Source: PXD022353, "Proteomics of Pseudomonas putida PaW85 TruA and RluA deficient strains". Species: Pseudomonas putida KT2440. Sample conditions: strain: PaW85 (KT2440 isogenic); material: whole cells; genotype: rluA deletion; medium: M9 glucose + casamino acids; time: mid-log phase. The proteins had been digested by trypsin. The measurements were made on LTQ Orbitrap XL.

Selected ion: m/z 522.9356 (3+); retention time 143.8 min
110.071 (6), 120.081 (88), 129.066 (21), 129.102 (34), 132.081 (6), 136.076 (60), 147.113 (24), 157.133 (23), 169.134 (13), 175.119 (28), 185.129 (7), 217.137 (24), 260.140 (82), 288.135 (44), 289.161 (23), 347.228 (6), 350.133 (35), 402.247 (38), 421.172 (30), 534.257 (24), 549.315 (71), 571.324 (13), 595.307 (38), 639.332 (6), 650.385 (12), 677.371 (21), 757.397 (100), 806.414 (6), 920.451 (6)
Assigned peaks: 120.081 imm. F, 136.076 imm. Y, 157.133 a2, 175.119 y1, 185.129 b2, 289.161 y2, 350.133 internal ADY, 402.247 y3, 421.172 internal ADYA, 534.257 b5, 549.315 y4, 677.371 y5, 806.414 y6, 920.451 y7
Best hit: IADYAINEQFINR
Assignment confidence: 0.99
Alternatives: -
Mods: none
Theoretical neutral mass: 1565.7838 Da
Precursor mass error: +0.7 ppm
Explained intensity: 52%
Bond coverage: 9 of 12
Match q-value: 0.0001
Source protein: Oxidoreductase (Nitroreductase family) (PP_4588, Q88E78)
Protein's organism: Pseudomonas putida
Observed mass: 1565.785 Da
Order not shown by the fragments: I1-A2, D3-A5